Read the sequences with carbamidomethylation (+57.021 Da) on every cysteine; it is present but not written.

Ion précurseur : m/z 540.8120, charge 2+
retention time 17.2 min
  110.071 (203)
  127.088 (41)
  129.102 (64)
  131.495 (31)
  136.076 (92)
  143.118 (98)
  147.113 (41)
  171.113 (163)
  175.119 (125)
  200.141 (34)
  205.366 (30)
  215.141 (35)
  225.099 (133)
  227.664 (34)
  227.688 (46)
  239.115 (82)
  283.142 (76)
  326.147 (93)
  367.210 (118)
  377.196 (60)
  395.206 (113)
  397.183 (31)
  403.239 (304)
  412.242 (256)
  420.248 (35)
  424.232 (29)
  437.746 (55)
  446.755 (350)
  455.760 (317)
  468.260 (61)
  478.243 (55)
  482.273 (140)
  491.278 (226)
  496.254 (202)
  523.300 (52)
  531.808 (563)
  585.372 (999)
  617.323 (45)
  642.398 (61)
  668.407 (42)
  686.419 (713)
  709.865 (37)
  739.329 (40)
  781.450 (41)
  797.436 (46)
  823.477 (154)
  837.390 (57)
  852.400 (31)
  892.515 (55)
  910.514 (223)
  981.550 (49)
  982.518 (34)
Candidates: {"VASHTPSLLR": "99%"}
Chemical formula: C47H81N15O14; Mass error: +0.7 ppm; Neutral mass: 1079.609 Da; Residues whose order the peaks leave open: P6-L9
Peak assignments:
110.071: imm H
143.118: a2
171.113: b2
175.119: y1
225.099: int SH
239.115: int HT
326.147: int SHT
367.210: a4
377.196: b4-H2O
395.206: b4
397.183: int ASHT
403.239: y7-H2O^2
412.242: y7^2
446.755: y8-H2O^2
455.760: y8^2
468.260: a5
478.243: b5-H2O
482.273: y9-H2O^2
491.278: y9^2
496.254: b5
531.808: prec-H2O^2
585.372: y5
668.407: y6-H2O
686.419: y6
823.477: y7
910.514: y8
981.550: y9

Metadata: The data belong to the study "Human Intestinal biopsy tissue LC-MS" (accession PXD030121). Species: Homo sapiens. Biopsy ground in liquid nitrogen, TCA/acetone precipitation, urea solubilisation, reduction/alkylation, trypsin digestion; EASY-nLC 1200 nanoflow LC, Orbitrap Exploris 480, label-free. The sample: material: colon biopsy tissue; clinical group: severe ulcerative colitis; treatment: none (no infliximab history). Protease for the digest: trypsin. Spectra were recorded on Orbitrap Exploris 480 using HCD fragmentation.